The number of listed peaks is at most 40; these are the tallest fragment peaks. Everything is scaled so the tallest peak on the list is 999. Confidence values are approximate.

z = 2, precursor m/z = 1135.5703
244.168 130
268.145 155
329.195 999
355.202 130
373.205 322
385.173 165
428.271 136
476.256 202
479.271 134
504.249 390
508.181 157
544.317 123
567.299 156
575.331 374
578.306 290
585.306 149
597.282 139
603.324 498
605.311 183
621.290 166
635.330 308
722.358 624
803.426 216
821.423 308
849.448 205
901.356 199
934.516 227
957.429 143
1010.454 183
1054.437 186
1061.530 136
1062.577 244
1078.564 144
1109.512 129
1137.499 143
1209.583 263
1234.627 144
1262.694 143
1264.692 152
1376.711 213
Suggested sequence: SATLMVYEDVVQIVSGFQGAR (99%)
Mods: none; Chemical formula: C100H160N26O32S; Monoisotopic mass: 2269.1413 Da; Precursor mass error: -6.7 ppm; Share of listed intensity explained: 45%; Bonds covered: 11 of 20; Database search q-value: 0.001; Organism: Homo sapiens
Fragment annotation:
b(4)-H2O: 355.202
b(4): 373.205
a(5): 476.256
b(5): 504.249
y(5): 578.306
b(6)-H2O: 585.306
b(6): 603.324
y(6): 635.330
y(7): 722.358
y(8)-H2O: 803.426
y(8): 821.423
y(9): 934.516
b(9): 1010.454
y(10): 1062.577
b(10): 1109.512

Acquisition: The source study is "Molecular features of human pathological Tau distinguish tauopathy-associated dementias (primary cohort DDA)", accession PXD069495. The sample was obtained from Homo sapiens. Sample conditions: material: cerebral cortex; clinical group: Alzheimer disease; extract: sarkosyl-insoluble fraction. The sample was digested using trypsin. Spectrometer: timsTOF Pro.